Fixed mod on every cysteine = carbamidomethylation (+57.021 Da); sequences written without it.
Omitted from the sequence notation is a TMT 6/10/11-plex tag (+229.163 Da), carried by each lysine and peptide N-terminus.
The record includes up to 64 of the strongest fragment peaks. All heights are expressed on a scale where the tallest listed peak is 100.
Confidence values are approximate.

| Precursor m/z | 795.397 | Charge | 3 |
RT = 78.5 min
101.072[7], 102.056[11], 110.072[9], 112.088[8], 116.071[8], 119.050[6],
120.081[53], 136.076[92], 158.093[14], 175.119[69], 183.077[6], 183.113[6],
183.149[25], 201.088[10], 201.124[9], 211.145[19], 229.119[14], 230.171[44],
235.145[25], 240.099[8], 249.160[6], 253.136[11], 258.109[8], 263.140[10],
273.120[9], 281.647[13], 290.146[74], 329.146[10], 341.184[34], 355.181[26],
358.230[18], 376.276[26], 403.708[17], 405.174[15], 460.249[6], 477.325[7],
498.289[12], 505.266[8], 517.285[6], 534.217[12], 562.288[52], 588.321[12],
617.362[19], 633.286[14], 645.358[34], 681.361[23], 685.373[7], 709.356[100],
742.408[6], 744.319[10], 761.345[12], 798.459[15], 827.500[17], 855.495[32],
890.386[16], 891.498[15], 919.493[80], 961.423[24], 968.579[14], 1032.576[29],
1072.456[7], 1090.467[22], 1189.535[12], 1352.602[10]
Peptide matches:
- QM[Oxidation]GFPLIYVEAEQVEDDR	high
Modified residues: oxidation on M2
Matched intensity: 81%
Bonds covered: 16 of 17
Source protein: Puromycin-sensitive aminopeptidase (Npepps, Q11011)
Position in protein: 501-518
Species: Mus musculus
Order taken from the database: P5-L6
Fragment matches: y1 = 175.12 | y2 = 290.15 | y3 = 405.17 | y4 = 534.22 | y5 = 633.29 | y6 = 761.35 | y7 = 890.39 | y8 = 961.42 | y9 = 1090.47 | y10 = 1189.54 | y11 = 1352.60 | b1 = 358.23 | b2 = 505.27 | b3 = 562.29 | b4 = 709.36 | b6 = 919.49 | b7 = 1032.58 | y1-NH3 = 158.09 | y2-NH3 = 273.12 | y6-NH3 = 744.32 | y9-H2O = 1072.46 | b3-CH4SO = 498.29 | b4-CH4SO = 645.36 | b5-CH4SO = 742.41 | b6-CH4SO = 855.50 | b7-CH4SO = 968.58 | a4 = 681.36 | a6 = 891.50 | int. EA-H2O = 183.08 | int. PL-CO = 183.15 | int. EA = 201.09 | int. VE-CO = 201.12 | int. PL = 211.15 | int. VE = 229.12 | int. YV-CO = 235.15 | int. EQ-H2O = 240.10 | int. EQ = 258.11 | int. YV = 263.14 | int. AEQ = 329.15 | immonium Q = 101.07 | immonium E = 102.06 | immonium R-NH3 = 112.09 | immonium F = 120.08 | immonium Y = 136.08 | intact tag = 230.17

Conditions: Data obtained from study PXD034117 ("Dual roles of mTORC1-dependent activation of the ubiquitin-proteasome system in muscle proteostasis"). The sample was sourced from Mus musculus. The sample: material: skeletal muscle. Digestion: trypsin. Instrument = Q Exactive HF.